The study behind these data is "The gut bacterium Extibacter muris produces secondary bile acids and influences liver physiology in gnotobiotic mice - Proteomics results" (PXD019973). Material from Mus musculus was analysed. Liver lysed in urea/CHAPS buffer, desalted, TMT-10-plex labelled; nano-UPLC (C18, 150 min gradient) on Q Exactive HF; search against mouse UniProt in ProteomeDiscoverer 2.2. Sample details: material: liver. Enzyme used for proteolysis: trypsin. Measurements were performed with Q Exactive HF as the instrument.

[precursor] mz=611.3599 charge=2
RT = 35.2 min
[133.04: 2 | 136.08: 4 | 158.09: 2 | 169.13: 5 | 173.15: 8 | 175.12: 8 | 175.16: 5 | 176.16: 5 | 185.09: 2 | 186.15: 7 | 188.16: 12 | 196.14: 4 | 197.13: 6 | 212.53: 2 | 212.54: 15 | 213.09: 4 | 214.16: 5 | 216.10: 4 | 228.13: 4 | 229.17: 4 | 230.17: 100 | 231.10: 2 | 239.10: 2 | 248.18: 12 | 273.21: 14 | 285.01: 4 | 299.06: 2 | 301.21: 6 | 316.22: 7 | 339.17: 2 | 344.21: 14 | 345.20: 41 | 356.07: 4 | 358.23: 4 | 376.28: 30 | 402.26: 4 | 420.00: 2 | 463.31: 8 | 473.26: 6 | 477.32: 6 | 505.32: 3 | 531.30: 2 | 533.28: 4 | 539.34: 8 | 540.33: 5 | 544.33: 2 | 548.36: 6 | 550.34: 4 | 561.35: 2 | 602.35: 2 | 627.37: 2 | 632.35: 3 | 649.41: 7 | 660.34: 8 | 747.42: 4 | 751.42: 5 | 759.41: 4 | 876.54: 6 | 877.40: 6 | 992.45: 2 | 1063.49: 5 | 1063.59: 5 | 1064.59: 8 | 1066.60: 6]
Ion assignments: 230.17: intact tag; 273.21: a1+; 301.21: b1+; 376.28: y1+; 402.26: b2+; 463.31: y2+; 531.30: b3+; 602.35: prec-H2O++; 632.35: a4+; 660.34: b4+; 759.41: b5+
Proposed sequence: (tmt)-ATEEVSK(tmt) (0.99)
Calculated mass: 1220.7018 Da; Precursor error: +2.8 ppm; Explained intensity: 37%; Cleavages seen: 6 of 6; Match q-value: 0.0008; Taxon: Mus musculus; Order taken from the database: none